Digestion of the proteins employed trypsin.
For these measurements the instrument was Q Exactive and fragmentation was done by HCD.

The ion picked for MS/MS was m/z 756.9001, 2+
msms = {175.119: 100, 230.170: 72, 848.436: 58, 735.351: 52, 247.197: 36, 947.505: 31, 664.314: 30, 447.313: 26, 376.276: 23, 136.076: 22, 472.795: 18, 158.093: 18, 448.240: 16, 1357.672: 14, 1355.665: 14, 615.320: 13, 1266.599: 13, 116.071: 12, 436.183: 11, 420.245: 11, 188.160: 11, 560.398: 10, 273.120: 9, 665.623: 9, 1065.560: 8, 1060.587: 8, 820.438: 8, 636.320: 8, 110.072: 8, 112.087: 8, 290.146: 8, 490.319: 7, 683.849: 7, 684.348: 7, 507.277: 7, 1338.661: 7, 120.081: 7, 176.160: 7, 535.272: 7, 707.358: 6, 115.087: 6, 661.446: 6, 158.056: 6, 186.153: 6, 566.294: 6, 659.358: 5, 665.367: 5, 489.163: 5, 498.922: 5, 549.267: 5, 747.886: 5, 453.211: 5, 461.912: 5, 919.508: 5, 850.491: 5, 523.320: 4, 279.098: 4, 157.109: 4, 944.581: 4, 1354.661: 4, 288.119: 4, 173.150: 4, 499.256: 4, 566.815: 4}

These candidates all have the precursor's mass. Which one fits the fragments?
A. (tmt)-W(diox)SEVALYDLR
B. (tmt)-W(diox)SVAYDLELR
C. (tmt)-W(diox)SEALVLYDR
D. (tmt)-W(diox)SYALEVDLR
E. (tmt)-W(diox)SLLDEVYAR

(tmt)-W(diox)SEALVLYDR, labeled C.

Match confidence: fairly confident
Ions assigned: imm. R-NH3 112.087, imm. Y 136.076, y1-H2O 157.109, y1-NH3 158.093, y1 175.119, intact tag 230.170, y2-NH3 273.120, internal-YD 279.098, internal-SEA 288.119, y2 290.146, a1 420.245, y3-NH3 436.183, b1 448.240, y3 453.211, a2 507.277, b2 535.272, y4-NH3 549.267, y4 566.294, a3 636.320, b3 664.314, y5 665.367, a4 707.358, b4 735.351, a5 820.438, b5 848.436, a6 919.508, b6 947.505, b7 1060.587, y9 1065.560